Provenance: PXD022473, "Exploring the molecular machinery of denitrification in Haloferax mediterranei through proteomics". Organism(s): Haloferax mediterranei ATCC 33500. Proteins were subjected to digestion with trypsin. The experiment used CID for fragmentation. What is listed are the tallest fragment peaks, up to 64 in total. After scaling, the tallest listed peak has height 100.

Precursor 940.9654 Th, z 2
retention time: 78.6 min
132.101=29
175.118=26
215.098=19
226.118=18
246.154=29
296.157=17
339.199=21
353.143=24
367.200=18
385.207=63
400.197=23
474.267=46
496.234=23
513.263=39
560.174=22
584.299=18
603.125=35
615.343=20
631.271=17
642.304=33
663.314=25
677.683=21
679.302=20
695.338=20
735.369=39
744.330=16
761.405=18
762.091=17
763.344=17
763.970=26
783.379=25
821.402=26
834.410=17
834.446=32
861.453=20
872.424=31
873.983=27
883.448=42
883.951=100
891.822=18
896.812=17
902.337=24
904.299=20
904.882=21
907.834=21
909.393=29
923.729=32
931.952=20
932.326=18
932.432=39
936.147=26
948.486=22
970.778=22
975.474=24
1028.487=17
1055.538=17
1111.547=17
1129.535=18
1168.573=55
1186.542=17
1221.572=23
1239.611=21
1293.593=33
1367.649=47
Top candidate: EAAIEQAGYNVFNLDAR - 0.99
Formula: C82H125N23O28 | Monoisotopic mass: 1879.9064 Da | Precursor error: +5.2 ppm | Matched intensity: 34% | Protein: Tryptophanase (tnaA, I3R0J3) | Protein's organism: Haloferax mediterranei | Observed mass: 1879.916 Da | Residues whose order the peaks leave open: E1-I4, L14-D15
Identified fragments:
- y1, 175.118
- y2, 246.154
- y4, 474.267
- y6, 735.369
- y7, 834.446
- y8, 948.486
- y9, 1111.547
- y10, 1168.573
- y11, 1239.611
- y12, 1367.649
- b4, 385.207
- b6, 642.304
- b12, 1293.593
- b4-18, 367.200
- b5-18, 496.234
- b7-18, 695.338
- prec-18^2+, 931.952
- prec-17^2+, 932.432